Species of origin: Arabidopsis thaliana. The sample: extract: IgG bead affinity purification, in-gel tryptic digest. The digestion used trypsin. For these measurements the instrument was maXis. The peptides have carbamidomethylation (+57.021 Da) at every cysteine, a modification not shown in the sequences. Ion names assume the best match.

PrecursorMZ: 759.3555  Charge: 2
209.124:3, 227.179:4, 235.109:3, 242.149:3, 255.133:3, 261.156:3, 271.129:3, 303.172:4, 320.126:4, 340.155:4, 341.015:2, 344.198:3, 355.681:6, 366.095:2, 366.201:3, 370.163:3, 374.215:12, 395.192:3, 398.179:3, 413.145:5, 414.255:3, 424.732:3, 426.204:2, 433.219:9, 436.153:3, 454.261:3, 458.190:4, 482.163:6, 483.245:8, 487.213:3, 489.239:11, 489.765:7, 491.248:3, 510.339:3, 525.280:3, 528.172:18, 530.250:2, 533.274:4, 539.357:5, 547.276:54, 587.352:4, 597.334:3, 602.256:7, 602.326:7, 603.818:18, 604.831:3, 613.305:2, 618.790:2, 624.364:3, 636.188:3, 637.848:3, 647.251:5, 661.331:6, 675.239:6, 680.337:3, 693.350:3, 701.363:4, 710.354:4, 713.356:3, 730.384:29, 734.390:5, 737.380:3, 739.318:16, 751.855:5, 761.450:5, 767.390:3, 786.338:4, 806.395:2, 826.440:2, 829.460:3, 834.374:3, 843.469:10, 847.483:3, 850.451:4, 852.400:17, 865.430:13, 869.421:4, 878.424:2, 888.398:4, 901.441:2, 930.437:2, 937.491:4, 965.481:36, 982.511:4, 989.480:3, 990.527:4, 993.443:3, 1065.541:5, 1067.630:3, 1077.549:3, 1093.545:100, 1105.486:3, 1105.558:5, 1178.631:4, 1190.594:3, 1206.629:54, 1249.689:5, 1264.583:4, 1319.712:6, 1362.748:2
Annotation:
y2 +QR: 303.172
y3 +A: 374.215
y4 +D: 489.239
y5 +L: 602.326
y6 +Q: 730.384
y7 +L: 843.469
y8 +F: 990.527
y9 +D: 1105.558
b3 +[-17.0265]-QWD: 413.145
b4 +D: 528.172
b5 +F: 675.239
y6-NH3: 713.356
y7-NH3: 826.440
Putative peptide: [-17.0265]-QWDDFLQLDAQR
Reliability: almost certain, 99%
Elemental formula: C68H96N18O22 | Monoisotopic mass: 1516.6947 Da | Precursor mass error: +1.2 ppm | Bonds covered: 8 of 11 | Neutral mass: 1516.696 Da | Order taken from the database: Q1-D3, Q11-R12